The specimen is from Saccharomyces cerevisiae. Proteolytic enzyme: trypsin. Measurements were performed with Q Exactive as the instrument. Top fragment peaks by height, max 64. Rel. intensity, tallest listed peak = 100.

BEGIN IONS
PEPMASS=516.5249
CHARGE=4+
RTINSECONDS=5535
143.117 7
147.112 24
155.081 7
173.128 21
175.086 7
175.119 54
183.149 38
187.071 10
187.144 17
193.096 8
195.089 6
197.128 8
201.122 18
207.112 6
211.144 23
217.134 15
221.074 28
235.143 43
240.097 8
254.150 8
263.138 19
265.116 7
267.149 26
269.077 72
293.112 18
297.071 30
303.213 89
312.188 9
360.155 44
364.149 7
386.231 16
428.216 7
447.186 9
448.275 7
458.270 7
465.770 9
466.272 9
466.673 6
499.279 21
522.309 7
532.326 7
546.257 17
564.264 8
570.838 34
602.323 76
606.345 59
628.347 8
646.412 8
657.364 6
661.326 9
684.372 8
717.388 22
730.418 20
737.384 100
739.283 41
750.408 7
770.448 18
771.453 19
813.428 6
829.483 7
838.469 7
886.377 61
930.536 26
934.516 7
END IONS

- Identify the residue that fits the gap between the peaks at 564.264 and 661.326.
  Subtraction gives 97.062, which matches the residue mass of proline (P) (97.053).

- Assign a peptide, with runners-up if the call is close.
  VYEATPFDPITVKPSDKR
Conf.: confident
Other contenders: n/a

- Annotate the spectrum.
  175.12 is y1, 303.21 is y2, 602.32 is y5, 730.42 is y6, 829.48 is y7, 930.54 is y8, 465.77 is y8^2, 522.31 is y9^2, 570.84 is y10^2, 628.35 is y11^2, 750.41 is y13^2, 263.14 is b2, 564.26 is b5, 661.33 is b6, 546.26 is b5-H2O, 235.14 is a2, 312.19 is internal PIT, 360.16 is internal PFD, 364.15 is internal YEA, 428.22 is internal KPSD, 466.27 is y8^2 iso1

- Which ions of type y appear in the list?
  y1, y2, y5, y6, y7, y8, y9, y10, y11 and y13.

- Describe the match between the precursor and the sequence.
  The error is -1.5 ppm relative to the theoretical m/z of 516.5257.